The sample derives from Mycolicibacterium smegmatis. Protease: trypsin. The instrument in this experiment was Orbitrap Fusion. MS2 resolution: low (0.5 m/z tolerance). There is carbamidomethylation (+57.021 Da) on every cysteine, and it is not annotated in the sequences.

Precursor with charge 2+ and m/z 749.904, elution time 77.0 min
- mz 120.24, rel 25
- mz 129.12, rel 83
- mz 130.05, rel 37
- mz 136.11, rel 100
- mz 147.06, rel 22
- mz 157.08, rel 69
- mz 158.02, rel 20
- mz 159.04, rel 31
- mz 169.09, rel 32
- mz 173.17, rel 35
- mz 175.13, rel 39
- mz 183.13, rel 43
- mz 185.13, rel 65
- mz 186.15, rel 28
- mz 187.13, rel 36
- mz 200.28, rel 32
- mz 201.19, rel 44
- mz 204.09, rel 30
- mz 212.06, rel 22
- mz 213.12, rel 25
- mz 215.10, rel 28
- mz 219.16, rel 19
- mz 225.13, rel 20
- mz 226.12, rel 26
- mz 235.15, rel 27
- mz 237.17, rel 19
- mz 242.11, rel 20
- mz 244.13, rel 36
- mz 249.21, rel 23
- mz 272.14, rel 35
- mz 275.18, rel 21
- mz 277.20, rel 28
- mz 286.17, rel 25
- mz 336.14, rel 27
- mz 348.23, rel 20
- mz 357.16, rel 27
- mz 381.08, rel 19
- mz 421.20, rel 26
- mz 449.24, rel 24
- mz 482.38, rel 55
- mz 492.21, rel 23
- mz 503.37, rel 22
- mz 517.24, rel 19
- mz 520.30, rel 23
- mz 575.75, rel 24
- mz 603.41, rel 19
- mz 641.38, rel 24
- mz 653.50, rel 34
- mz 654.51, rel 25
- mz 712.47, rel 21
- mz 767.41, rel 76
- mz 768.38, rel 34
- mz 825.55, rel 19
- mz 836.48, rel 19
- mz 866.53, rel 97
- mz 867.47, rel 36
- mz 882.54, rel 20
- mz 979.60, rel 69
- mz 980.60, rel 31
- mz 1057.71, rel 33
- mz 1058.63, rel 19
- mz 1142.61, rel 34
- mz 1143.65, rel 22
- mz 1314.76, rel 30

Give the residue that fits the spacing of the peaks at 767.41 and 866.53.
Difference 99.12, in line with valine (V) (residue mass 99.07).

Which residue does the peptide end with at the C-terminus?
That is arginine (R).

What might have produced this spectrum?
1) ALGDYLVNGNPLPR: firm, 99%

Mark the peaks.
136.11 immonium Y, 157.08 a2 or y1-H2O, 175.13 y1, 185.13 b2, 225.13 b3-NH3, 242.11 b3, 272.14 y2, 357.16 b4, 482.38 y4, 492.21 a5, 520.30 b5, 653.50 y6, 767.41 y7, 768.38 y7 13C, 866.53 y8, 867.47 y8 13C, 979.60 y9, 980.60 y9 13C, 1142.61 y10, 1143.65 y10 13C, 1314.76 y12

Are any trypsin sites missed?
No site was missed.